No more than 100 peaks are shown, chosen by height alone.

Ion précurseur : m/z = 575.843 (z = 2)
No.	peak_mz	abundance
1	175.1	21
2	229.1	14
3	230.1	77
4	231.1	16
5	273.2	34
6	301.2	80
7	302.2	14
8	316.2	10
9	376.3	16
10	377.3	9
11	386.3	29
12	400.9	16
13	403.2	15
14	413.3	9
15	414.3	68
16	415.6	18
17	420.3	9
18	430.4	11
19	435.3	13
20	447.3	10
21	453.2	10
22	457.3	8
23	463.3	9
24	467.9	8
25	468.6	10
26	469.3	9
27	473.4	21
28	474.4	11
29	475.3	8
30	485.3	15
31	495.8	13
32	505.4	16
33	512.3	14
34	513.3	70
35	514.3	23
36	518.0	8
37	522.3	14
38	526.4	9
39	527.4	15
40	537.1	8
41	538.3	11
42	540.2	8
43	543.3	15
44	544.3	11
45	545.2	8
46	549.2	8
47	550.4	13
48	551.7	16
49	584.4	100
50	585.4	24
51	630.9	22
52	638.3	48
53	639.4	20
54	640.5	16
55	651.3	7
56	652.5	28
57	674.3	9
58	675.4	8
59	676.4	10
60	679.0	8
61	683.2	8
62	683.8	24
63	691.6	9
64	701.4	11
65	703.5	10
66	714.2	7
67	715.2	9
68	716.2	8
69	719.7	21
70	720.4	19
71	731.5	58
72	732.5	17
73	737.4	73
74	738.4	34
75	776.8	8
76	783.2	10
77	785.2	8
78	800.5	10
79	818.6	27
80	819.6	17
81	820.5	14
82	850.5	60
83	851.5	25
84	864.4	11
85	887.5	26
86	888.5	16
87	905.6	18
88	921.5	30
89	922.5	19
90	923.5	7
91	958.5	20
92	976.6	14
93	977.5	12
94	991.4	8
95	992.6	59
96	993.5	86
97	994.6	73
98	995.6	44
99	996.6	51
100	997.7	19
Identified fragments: y1 (175.1); y4 (420.3); y6 (638.3); y7 (737.4); y8 (850.5); b1 (301.2); b2 (414.3); b3 (513.3); b4 (584.4); b5 (731.5); b6 (818.6); b7 (905.6); b8 (976.6); y2-NH3 (229.1); y3-NH3 (316.2); y4-NH3 (403.2); y7-NH3 (720.4); b6-H2O (800.5); b7-H2O (887.5); a1 (273.2); a2 (386.3); a3 (485.3); b3 isotope (514.3); b4 isotope (585.4); y6 isotope (639.4); b5 isotope (732.5); y7 isotope (738.4); b6 isotope (819.6); y8 isotope (851.5); b7-H2O isotope (888.5)
Candidate: (+229.16)-AIVAFSSAR, probability 0.99
Mods: a TMT 6/10/11-plex tag on the N-terminus
Molecular formula: C49[13C]4H88N13[15N]O14
Share of listed intensity explained: 46%
Bonds covered: 8 of 8
Protein match: Methyltransferase type 11 domain-containing protein (PCAL00307_LOCUS15788, A0A7S4A104)
Location: 198-206
Species: Pelagomonas calceolata

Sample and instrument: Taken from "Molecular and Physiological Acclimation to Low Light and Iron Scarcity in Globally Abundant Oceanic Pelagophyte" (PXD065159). Sample source (organism): Pelagomonas calceolata. Recorded for this sample: strain: CCMP1756; material: cells; medium: Aquil synthetic seawater; mixed conditions: iron replete, deplete and resupply at high and low light, day and night, plus pooled reference; fraction: 9. Digestion protease: trypsin. For these measurements the instrument was LTQ Orbitrap Velos and fragmentation was done by CID. Expect fragment mass errors of up to 0.5 m/z.